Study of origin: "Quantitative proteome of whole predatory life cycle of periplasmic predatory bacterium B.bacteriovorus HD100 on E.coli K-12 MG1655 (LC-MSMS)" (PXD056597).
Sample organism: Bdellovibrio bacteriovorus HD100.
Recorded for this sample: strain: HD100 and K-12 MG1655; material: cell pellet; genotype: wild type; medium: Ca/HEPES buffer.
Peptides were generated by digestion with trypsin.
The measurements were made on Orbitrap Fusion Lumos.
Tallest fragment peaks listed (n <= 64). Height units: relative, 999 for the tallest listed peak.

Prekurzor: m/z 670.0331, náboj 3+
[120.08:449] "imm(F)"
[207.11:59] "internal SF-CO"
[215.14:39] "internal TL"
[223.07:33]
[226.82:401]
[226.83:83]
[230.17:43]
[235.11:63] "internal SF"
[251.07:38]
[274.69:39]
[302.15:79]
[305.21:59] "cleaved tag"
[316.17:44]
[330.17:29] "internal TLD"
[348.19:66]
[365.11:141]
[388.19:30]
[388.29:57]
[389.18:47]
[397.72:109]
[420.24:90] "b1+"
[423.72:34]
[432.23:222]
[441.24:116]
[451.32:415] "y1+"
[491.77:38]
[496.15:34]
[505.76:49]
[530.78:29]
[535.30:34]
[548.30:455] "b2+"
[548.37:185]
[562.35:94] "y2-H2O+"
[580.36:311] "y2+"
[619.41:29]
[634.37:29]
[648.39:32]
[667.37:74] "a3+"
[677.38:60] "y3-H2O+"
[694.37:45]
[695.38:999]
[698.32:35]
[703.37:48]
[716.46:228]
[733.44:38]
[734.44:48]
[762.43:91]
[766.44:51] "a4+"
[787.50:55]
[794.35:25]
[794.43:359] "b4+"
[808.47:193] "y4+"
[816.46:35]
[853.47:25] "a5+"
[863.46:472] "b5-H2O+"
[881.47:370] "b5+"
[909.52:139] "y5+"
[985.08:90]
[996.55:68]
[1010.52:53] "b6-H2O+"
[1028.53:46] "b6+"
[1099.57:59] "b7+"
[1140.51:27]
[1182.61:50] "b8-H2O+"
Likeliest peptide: [+304.2071]-DQFVSFATLDEK[+304.2071]
Reliability: high, 99%
Mods: a TMTpro tag on the N-terminus and a TMTpro tag on K12 | Mass error: -1.8 ppm | Bonds covered: 9 of 11 | Protein match: Coenzyme A biosynthesis bifunctional protein CoaBC (dfp, Q6MHI1) | Location: 252-263 | Species: Bdellovibrio bacteriovorus | Observed mass: 2007.077 Da | Order not fixed by the main ion series: F3-V4, L9-D10